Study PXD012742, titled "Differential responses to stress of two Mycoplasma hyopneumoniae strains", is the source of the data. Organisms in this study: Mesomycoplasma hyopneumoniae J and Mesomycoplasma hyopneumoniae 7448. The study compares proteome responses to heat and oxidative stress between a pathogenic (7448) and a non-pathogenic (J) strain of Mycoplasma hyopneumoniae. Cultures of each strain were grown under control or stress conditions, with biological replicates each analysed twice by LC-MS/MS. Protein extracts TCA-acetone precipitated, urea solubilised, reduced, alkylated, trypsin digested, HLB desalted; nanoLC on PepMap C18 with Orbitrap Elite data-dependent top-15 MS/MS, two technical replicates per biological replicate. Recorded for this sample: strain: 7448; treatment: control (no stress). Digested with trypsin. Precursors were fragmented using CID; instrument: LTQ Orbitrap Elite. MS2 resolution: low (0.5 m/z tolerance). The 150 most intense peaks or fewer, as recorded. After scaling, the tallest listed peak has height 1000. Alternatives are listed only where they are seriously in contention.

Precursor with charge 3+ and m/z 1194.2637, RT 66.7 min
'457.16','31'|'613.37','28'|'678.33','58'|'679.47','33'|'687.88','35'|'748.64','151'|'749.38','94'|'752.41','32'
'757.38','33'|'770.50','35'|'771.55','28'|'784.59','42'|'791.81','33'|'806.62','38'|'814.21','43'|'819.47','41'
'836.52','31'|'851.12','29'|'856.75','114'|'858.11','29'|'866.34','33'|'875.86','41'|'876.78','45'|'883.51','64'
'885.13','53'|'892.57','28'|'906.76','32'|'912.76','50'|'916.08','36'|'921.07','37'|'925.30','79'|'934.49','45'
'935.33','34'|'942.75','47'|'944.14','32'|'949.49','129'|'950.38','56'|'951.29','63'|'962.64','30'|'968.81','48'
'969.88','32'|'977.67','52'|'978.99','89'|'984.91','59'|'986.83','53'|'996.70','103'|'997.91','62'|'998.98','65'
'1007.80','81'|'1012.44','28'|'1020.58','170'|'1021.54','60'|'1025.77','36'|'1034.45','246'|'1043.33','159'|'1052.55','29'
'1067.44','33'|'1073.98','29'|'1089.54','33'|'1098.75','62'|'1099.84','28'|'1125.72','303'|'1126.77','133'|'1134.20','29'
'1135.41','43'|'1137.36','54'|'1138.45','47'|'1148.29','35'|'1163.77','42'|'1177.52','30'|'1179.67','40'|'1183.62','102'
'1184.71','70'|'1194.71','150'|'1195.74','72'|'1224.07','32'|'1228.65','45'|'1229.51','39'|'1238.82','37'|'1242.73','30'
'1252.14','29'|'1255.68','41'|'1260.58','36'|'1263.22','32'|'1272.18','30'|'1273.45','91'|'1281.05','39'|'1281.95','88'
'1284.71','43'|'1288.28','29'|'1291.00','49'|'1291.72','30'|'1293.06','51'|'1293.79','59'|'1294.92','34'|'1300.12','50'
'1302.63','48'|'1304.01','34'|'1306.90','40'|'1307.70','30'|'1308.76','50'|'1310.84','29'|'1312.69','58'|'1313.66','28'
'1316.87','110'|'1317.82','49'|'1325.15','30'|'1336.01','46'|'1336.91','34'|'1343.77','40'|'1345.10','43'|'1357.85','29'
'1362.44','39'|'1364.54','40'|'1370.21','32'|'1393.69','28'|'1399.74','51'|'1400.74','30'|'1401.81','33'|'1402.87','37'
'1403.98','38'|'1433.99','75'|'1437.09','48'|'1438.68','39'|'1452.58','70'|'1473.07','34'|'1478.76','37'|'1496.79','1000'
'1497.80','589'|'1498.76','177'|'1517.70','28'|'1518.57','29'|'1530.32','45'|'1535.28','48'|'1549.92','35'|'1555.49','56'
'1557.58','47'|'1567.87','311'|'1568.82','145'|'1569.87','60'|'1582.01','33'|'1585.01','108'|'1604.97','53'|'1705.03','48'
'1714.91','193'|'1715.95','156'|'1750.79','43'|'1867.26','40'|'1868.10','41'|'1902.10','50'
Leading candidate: ARDAVGTVLLEPIMDVSVFAPSEYAGDVMGDLSR
Probability: 0.99
Modifications: none; Molecular formula: C156H250N40O52S2; Calculated mass: 3579.7589 Da; Error: +2.9 ppm; Intensity explained: 45%; Neutral mass: 3579.769 Da; Residues the ladder does not order: A1-V8, P12-D15, V16-V18, D27-V28, M29-R34
Fragment ions:
- 678.33: y6
- 679.47: y6 13C
- 770.50: b8
- 883.51: b9
- 892.57: y8
- 949.49: y9
- 950.38: y9 13C
- 996.70: b10
- 1007.80: b19++
- 1020.58: y10
- 1021.54: y10 13C
- 1034.45: b20-H2O++ or b20-NH3++
- 1043.33: b20++
- 1125.72: b11
- 1126.77: b11 13C
- 1183.62: y11
- 1184.71: y11 13C
- 1228.65: y23++
- 1312.69: y12
- 1313.66: y12 13C
- 1316.87: b25++
- 1399.74: y13
- 1400.74: y13 13C
- 1478.76: y14-H2O
- 1496.79: y14
- 1497.80: y14 13C
- 1567.87: y15
- 1568.82: y15 13C
- 1582.01: b15
- 1714.91: y16
- 1715.95: y16 13C